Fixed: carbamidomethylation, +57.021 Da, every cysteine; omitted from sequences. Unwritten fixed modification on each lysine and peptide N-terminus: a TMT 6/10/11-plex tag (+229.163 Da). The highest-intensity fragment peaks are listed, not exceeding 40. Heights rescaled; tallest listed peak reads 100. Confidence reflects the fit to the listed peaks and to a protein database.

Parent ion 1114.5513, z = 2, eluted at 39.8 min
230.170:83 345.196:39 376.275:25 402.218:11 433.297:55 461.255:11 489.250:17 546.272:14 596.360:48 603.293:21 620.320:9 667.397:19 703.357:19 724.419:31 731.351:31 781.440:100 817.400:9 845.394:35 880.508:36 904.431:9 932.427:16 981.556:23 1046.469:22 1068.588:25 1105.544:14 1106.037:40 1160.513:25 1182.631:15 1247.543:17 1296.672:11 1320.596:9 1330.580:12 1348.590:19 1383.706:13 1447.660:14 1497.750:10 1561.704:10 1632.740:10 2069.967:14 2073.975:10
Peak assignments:
m/z 781.44: y6
m/z 230.17: whole tag
m/z 433.30: y2
m/z 596.36: y3
m/z 1106.04: prec-NH3++
m/z 345.20: b1
m/z 880.51: y7
m/z 845.39: b7
m/z 724.42: y5
m/z 731.35: b6
m/z 376.28: y1
m/z 1160.51: b10
m/z 1068.59: y9
m/z 981.56: y8
m/z 1046.47: b9
m/z 603.29: b5
m/z 667.40: y4
m/z 703.36: a6
m/z 1348.59: b12
m/z 489.25: b3
m/z 1247.54: b11
m/z 932.43: b8
m/z 1182.63: y10
m/z 1105.54: prec-H2O++
m/z 546.27: b4
m/z 1447.66: b13
m/z 1383.71: y12
m/z 1330.58: b12-H2O
m/z 461.26: a3
m/z 402.22: b2
m/z 1296.67: y11
m/z 1561.70: b15
m/z 1632.74: b16
m/z 1497.75: y13
m/z 1320.60: a12
m/z 904.43: a8
m/z 817.40: a7
Call: DGSGGQNSNNSTVGGAYGK
Estimated probability: 0.99
PTMs: only the fixed ones; Calculated monoisotopic mass: 2227.0871 Da; Precursor error: +0.4 ppm; Intensity explained: 97%; Backbone bonds with an ion: 18 of 18; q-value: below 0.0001; Observed mass: 2227.088 Da; Stretches of unproven order: none

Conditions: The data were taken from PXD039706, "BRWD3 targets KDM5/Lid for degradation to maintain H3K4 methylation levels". The biological source of the sample is Drosophila melanogaster. Experimental condition: material: embryos; time: 18-24 h after egg laying; extract: anti-HA immunoprecipitation; mixed conditions: BRWD3-HA IP and Oregon-R control IP, 3 replicates each. The digest was prepared with trypsin. These are HCD spectra acquired on Orbitrap Fusion.